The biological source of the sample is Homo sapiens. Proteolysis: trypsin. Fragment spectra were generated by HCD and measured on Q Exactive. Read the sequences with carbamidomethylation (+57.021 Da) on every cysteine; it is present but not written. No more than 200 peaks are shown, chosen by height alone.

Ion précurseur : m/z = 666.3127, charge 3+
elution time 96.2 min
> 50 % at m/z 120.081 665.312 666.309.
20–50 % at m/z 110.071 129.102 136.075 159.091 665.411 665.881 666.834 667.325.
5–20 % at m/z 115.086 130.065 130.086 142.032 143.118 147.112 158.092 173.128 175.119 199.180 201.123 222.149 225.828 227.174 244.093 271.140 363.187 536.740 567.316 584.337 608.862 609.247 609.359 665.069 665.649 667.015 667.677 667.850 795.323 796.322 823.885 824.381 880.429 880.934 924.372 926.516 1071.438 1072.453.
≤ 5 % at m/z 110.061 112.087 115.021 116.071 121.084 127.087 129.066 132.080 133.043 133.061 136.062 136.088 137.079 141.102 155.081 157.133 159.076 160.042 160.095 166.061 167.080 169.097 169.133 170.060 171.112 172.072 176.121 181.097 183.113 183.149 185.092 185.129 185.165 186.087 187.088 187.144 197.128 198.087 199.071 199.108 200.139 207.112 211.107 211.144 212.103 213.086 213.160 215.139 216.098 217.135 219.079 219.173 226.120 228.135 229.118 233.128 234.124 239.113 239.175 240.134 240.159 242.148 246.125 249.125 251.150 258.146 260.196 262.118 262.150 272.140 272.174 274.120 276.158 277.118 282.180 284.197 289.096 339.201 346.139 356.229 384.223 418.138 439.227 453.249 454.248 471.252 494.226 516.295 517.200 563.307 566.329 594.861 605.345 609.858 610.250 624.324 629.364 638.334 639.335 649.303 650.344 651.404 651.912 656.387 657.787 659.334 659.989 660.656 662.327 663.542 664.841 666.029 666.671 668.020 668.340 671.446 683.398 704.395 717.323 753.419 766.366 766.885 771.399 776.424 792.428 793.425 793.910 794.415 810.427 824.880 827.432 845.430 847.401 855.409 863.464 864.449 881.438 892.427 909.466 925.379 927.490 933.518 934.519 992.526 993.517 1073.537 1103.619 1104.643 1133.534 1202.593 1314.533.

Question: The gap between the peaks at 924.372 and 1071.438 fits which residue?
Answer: That is a gap of 147.066, so it matches phenylalanine (F) (residue mass 147.068).

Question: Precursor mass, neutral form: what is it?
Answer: Computed: 1995.916 Da. Method: (m/z − 1.00728) × 3.

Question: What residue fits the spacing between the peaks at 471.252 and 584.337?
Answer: The spacing of 113.085 matches leucine or isoleucine (L/I), whose residue mass is 113.084.

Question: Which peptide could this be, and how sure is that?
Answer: VGNISLVDQFEWDMSEK - confident, 99%

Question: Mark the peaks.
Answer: immonium F at 120.081; immonium F isotope at 121.084; a2+ at 129.102; y2-NH3++ at 130.065; y1-NH3+ at 130.086; y1+ at 147.112; immonium W at 159.091; immonium W isotope at 160.095; y2-H2O+ at 258.146; b3+ at 271.140; y2+ at 276.158; a4+ at 356.229; y3+ at 363.187; b4+ at 384.223; b5-H2O+ at 453.249; b5+ at 471.252; y4+ at 494.226; b6-H2O+ at 566.329; b6-NH3+ at 567.316; b6+ at 584.337; y5+ at 609.247; y5+ isotope at 610.250; precursor+++ at 666.309; b7+ at 683.398; y6+ at 795.323; y6+ isotope at 796.322; b9-NH3+ at 909.466; y7+ at 924.372; y7+ isotope at 925.379; y8+ at 1071.438; b11+ at 1202.593; y10+ at 1314.533

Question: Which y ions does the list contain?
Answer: y1, y2, y3, y4, y5, y6, y7, y8 and y10.

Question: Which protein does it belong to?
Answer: SWI/SNF-related matrix-associated actin-dependent regulator of chromatin subfamily B member 1 (SMARCB1, Q12824), residues 270 to 286.

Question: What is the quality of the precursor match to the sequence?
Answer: Theory gives m/z 666.3155; the error is then -4.3 ppm.

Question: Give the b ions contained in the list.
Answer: b3, b4, b5, b6, b7 and b11.